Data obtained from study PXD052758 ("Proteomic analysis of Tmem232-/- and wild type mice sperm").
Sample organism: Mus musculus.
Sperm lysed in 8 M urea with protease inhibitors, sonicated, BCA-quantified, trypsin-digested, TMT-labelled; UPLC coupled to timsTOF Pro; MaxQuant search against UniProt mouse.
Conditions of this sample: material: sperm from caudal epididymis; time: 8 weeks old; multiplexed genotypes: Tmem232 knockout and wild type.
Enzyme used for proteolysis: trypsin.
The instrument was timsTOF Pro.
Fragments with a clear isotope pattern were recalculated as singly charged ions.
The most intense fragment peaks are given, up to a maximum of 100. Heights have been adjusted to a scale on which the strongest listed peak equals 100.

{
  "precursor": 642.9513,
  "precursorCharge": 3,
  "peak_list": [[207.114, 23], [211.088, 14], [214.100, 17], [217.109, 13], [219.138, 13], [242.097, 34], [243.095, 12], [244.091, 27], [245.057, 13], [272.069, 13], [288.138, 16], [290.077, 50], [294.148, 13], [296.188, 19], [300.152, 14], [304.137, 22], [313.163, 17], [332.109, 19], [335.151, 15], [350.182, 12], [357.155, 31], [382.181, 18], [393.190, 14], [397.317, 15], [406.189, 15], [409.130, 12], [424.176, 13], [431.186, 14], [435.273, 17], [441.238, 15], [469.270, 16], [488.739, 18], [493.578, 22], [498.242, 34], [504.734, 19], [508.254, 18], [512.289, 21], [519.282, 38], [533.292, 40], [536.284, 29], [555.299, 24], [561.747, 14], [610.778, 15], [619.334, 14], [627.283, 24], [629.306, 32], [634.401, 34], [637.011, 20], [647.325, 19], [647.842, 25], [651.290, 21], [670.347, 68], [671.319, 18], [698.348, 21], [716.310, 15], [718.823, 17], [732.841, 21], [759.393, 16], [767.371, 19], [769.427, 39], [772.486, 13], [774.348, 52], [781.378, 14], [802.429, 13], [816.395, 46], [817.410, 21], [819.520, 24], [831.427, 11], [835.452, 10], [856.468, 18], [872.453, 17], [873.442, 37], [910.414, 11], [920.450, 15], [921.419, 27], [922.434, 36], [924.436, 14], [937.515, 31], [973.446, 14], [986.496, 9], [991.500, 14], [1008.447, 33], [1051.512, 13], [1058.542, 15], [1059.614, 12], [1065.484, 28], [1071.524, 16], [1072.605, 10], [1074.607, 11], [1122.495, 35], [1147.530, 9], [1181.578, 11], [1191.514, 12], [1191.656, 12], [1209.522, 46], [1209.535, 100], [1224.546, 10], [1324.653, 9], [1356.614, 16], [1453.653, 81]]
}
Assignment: EC(cam)LAPFSGGSFFEHEGR, 99%
Mods: carbamidomethylation on C2 | Chemical formula: C85H119N23O27S | Monoisotopic mass: 1925.8366 Da | Precursor error: -2.4 ppm | Intensity explained: 25% | Bond coverage: 11 of 16 | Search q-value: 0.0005 | Source protein: Transforming growth factor beta-1-induced transcript 1 protein (Tgfb1i1, Q62219) | Taxon: Mus musculus | Residues the ladder does not order: E1-C2, L3-A4, H14-R17
Assignments: {"y4": 498.242, "y5": 627.283, "y6": 774.348, "y7": 921.419, "y8": 1008.447, "y8²⁺": 504.734, "y9": 1065.484, "y10": 1122.495, "y10²⁺": 561.747, "y11": 1209.535, "y12": 1356.614, "y13": 1453.653, "b2": 290.077, "y11-H2O": 1191.514, "y13-NH3²⁺": 718.823, "b2-H2O": 272.069}